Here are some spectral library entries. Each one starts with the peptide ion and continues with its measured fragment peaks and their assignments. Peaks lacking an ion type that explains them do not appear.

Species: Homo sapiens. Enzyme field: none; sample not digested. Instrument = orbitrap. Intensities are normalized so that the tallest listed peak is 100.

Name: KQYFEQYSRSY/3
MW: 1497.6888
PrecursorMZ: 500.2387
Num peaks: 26
120.081 56 imm(F)
136.076 95 imm(Y)
182.082 22 y1
239.150 5 b2-H2O
240.134 9 b2-NH3
251.105 10 y2-H2O
257.161 7 b2
269.113 9 y2
277.119 5 int FE
283.145 7 int YF-CO
292.130 7 int QY
311.140 6 int YF
402.215 6 b3-H2O
403.199 7 b3-NH3
420.225 24 b3
425.215 9 y3
439.195 5 int QYF
512.248 87 y4
550.270 9 b4-NH3
567.295 24 b4
657.296 6 y5-H2O
675.311 100 y5
696.338 19 b5
786.344 28 y6-NH3
803.373 24 y6
824.394 7 b6
Probability correct: 99%

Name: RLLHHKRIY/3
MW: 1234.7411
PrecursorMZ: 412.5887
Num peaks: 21
86.097 11 imm(L/I)
110.072 100 imm(H)
112.087 5 imm(R-NH3)
136.076 39 imm(Y)
182.082 10 y1
242.198 1 a2
253.165 1 b2-NH3
260.672 1 b4++
266.162 1 int HK
270.193 2 b2
329.203 1 b5++
355.282 7 a3
383.277 18 b3
427.241 1 y6++
451.267 6 y3
492.342 17 a4
503.311 3 b4-NH3
520.337 38 b4
579.363 38 y4
716.422 47 y5
1235.754 42 prec
Probability correct: 99%

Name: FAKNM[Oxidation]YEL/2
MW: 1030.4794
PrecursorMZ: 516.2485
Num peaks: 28
84.045 10 imm(E-H2O)
84.082 18 imm(K-NH3)
86.097 71 imm(L/I)
102.056 20 imm(E)
104.054 5 imm(M)
120.081 84 imm(F)
132.102 28 y1
136.076 100 imm(Y)
191.118 23 a2
219.113 9 b2
243.134 23 y2-H2O
262.086 9 int NM[Oxidation]
265.117 3 int YE-CO
275.103 3 int YE-H2O
293.112 4 int YE
425.151 4 int NM[Oxidation]Y
461.245 4 b4
554.191 3 int NM[Oxidation]YE
608.287 19 b5
707.349 4 b6-CH4SO
743.353 25 a6
749.383 6 y6-CH4SO
753.329 4 b6-H2O
754.318 3 b6-NH3
771.344 6 b6
813.389 7 y6
836.390 6 b7-CH4SO
884.417 4 y7
Probability correct: 99%

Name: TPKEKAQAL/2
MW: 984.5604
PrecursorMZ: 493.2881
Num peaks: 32
70.064 15 imm(P)
74.061 8 a1
84.045 4 imm(E-H2O)
84.081 7 imm(K-NH3)
86.097 9 imm(L/I)
101.071 2 imm(Q)
132.102 12 y1
171.112 14 a2
199.108 10 b2
200.102 4 int AQ
203.139 11 y2
226.155 6 int PK
313.187 3 y3-H2O
383.217 2 b7-H2O++
418.735 3 b8-H2O++
456.245 2 b4
530.331 5 y5
584.333 2 b5
637.362 7 b6-H2O
655.371 6 b6
659.372 15 y6
682.388 6 int PKEKAQ
766.416 17 b7-NH3
770.441 13 y7-NH3
783.433 4 b7
787.464 41 y7
826.478 14 a8
837.447 9 b8-NH3
854.471 19 b8
867.492 8 y8-NH3
884.517 64 y8
985.568 100 prec
Probability correct: 99%

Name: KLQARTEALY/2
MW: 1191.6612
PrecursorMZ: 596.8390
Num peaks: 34
84.044 3 imm(E-H2O)
84.082 100 imm(K-NH3)
86.097 51 imm(L/I)
101.071 5 imm(Q)
101.108 7 a1
102.055 2 imm(E)
136.076 37 imm(Y)
157.133 4 int AL-CO
182.081 41 y1
185.128 4 int AL
214.192 2 a2
224.176 5 b2-H2O
225.160 4 b2-NH3
242.187 7 b2
295.167 10 y2
302.136 2 int TEA
352.234 4 b3-H2O
370.248 3 b3
405.730 2 b7-NH3++
752.389 6 y6
810.453 4 b7-NH3
823.430 18 y7
827.476 23 b7
870.519 19 a8
881.485 18 b8-NH3
898.513 65 b8
933.481 3 y8-H2O
934.467 7 y8-NH3
951.491 67 y8
983.599 46 a9
994.578 3 b9-NH3
1011.600 49 b9
1064.576 51 y9
1192.669 53 prec
Probability correct: 99%